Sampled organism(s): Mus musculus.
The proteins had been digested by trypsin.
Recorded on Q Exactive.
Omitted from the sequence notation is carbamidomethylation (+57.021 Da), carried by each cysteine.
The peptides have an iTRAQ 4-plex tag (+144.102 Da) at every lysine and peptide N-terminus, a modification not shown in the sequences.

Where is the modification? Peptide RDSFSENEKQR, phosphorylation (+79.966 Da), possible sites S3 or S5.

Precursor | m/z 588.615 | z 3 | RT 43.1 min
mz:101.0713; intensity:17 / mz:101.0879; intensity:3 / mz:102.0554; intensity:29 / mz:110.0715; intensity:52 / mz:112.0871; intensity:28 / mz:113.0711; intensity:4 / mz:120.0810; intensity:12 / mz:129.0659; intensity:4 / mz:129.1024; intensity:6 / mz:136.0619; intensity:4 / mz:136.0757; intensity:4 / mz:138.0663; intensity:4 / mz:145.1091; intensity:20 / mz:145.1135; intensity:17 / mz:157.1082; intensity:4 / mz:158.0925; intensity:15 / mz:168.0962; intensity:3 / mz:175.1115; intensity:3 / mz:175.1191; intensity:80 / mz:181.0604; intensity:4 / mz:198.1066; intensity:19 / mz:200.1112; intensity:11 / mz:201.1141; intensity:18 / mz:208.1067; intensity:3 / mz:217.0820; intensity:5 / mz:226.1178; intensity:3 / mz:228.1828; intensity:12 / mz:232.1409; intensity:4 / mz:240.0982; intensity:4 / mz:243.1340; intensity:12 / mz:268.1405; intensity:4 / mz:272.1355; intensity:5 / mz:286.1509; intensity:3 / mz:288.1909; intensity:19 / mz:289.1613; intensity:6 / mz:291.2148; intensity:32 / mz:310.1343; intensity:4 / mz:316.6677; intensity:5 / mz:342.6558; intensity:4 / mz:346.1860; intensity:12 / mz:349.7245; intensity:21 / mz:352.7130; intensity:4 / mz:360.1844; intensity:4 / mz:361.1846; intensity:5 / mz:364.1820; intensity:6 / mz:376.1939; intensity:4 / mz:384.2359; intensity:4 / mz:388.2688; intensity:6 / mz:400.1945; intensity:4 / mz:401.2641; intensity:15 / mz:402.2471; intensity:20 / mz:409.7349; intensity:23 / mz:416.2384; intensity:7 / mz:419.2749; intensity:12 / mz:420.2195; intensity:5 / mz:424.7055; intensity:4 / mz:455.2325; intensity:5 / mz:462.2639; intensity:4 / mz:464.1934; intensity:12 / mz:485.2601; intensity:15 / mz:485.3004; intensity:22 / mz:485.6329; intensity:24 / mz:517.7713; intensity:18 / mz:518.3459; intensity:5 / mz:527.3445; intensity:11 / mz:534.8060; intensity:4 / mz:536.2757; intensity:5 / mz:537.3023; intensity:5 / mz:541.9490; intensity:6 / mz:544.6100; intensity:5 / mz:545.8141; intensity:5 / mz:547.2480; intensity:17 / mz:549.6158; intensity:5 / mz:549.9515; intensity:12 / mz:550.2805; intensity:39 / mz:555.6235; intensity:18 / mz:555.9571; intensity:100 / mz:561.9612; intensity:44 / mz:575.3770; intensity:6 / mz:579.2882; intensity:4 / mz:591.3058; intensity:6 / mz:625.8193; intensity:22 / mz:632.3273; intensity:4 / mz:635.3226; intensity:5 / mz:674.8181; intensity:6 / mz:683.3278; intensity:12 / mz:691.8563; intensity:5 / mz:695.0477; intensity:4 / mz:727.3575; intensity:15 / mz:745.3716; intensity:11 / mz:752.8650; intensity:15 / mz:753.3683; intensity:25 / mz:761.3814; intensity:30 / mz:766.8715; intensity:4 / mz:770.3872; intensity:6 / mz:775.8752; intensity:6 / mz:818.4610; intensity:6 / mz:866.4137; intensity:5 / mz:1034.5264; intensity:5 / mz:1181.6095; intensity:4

Supporting ion data: y7++ at 517.7713, y8++ at 591.3058 and y7 at 1034.5264. Fit: S3, not S5. Answer: S3 (RDS(+79.97)FSENEKQR).

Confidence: 0.99
Matched peaks: 175.1191 (y1); 575.3770 (y3); 288.1909 (y3++); 352.7130 (y4++); 818.4610 (y5); 409.7349 (y5++); 1034.5264 (y7); 517.7713 (y7++); 1181.6095 (y8); 591.3058 (y8++); 416.2384 (b2); 157.1082 (y1-H2O); 158.0925 (y1-NH3); 286.1509 (y2-NH3); 625.8193 (y9-H3PO4++); 683.3278 (y10-H3PO4++); 200.1112 (b2-NH3++); 485.2601 (b3-H3PO4); 243.1340 (b3-H3PO4++); 632.3273 (b4-H3PO4); 316.6677 (b4-H3PO4++); 360.1844 (b5-H3PO4++); 424.7055 (b6-H3PO4++); 555.9571 (precursor-H3PO4+++); 101.0713 (imm. Q); 102.0554 (imm. E); 112.0871 (imm. R-NH3); 120.0810 (imm. F); 145.1091 (whole tag)